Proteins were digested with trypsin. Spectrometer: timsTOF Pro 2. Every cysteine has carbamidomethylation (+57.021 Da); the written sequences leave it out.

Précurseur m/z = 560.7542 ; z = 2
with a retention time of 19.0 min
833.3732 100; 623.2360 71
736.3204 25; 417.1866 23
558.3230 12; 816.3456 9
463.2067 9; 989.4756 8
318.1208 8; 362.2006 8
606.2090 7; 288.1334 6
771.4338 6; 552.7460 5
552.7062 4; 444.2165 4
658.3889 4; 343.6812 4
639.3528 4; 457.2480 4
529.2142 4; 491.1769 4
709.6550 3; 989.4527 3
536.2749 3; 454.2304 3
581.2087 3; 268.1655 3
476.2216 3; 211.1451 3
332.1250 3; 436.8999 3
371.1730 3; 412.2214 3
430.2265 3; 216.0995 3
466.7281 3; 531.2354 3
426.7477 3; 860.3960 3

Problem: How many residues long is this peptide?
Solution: Its length is 10 residues.

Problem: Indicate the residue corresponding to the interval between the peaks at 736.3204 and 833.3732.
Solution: The difference is 97.0528, which corresponds to proline (P), residue mass 97.0528.

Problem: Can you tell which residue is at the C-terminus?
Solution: The residue is arginine (R).

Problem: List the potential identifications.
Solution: MGVPICGACR
Posterior probability: 0.99

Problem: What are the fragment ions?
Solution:
internal PI	211.1451
b3	288.1334
y2-NH3	318.1208
internal PIC	371.1730
y7++	417.1866
y4	463.2067
y8++	466.7281
y5-NH3	606.2090
y5	623.2360
y6	736.3204
y7-NH3	816.3456
y7	833.3732
y9	989.4756

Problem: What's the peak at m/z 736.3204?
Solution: That's y6 at m/z 736.3204, in other words the last 6 residues (ICGACR), charge 1+.

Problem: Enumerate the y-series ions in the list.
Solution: y4, y5, y6, y7, y8 and y9.

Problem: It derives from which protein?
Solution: LIM and senescent cell antigen-like-containing domain protein 1 (Lims1, Q99JW4), residues 188 to 197.

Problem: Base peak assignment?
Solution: Peak m/z 833.3732 -> y7: the last 7 residues (PICGACR), charge 1+.